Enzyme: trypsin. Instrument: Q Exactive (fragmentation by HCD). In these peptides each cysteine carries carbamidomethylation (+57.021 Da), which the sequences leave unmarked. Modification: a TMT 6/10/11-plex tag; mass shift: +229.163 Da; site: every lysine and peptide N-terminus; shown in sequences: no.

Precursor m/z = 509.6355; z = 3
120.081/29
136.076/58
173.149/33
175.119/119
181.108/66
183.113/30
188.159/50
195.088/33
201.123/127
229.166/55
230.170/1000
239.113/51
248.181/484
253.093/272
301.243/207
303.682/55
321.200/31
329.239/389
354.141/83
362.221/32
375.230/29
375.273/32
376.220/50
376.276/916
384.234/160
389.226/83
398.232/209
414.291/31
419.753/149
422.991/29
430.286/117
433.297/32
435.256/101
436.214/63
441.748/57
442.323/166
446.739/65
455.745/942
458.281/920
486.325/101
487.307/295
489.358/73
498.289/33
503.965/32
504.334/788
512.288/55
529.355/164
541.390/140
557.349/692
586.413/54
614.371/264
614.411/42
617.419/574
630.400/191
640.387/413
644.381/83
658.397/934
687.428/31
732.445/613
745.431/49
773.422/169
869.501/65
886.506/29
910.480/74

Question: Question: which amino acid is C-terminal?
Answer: Lysine (K).

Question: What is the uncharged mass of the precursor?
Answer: 1525.885 Da [(m/z − 1.00728) × 3].

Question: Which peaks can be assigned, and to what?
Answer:
- y1, 376.276
- y2, 504.334
- y3, 617.419
- y4, 732.445
- y5, 869.501
- y5++, 435.256
- b1, 329.239
- b2, 458.281
- b3, 557.349
- b4, 658.397
- b5++, 398.232
- b6, 910.480
- b6++, 455.745
- b7++, 512.288
- y2-H2O, 486.325
- y2-NH3, 487.307
- b4-H2O, 640.387
- b5-H2O++, 389.226
- b6-H2O++, 446.739
- a1, 301.243
- a2, 430.286
- a3, 529.355
- a4, 630.400
- prec-NH3+++, 503.965
- int VT-H2O, 183.113
- int VT, 201.123
- int TH, 239.113
- int HD, 253.093
- int THD, 354.141
- cleaved tag, 230.170

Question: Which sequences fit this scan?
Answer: VEVTHDLQK
Estimated confidence: 0.99

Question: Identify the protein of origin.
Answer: Serpin H1 (SERPINH1, P50454), residues 311 to 319.

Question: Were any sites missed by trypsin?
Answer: The peptide contains none.